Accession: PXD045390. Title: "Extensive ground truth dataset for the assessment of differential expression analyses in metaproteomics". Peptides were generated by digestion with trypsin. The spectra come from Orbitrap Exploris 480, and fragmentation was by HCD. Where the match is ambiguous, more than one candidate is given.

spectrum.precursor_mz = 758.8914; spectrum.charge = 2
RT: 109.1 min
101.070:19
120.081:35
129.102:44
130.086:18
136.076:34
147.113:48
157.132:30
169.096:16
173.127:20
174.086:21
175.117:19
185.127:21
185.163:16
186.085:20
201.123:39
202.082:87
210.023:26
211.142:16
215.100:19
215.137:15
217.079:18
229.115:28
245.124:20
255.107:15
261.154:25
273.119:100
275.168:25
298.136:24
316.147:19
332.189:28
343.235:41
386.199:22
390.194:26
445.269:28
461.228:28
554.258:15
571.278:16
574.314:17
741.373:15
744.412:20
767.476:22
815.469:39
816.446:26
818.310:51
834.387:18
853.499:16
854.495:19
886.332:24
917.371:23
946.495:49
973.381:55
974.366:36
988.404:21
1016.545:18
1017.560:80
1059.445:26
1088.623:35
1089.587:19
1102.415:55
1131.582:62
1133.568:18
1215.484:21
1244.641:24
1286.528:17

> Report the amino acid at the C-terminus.
Residue: lysine (K).

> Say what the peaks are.
147.113 y(1) +K | 261.154 y(2) +N | 332.189 y(3) +A | 445.269 y(4) +L | 744.412 y(7) +DAI | 815.469 y(8) +A | 946.495 y(9) +M | 1017.560 y(10) +A | 1131.582 y(11) +N | 1244.641 y(12) +L | 202.082 b(2) +NS | 273.119 b(3) +A | 386.199 b(4) +L | 571.278 b(6) +NA | 129.102 y(1)-H2O | 130.086 y(1)-NH3 | 255.107 b(3)-H2O | 554.258 b(6)-NH3 | 174.086 a(2) | 245.124 a(3)

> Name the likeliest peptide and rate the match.
NSALNAMADAILANK (firm, 99%)

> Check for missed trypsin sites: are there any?
None.

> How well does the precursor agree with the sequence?
Theoretical m/z = 758.8930, thus error = -2.2 ppm.

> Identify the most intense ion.
That peak, m/z 273.119, is b(3): the first 3 residues (NSA), charge 1+.

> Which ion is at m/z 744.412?
Identity of m/z 744.412: y(7) - the last 7 residues (DAILANK), charge 1+.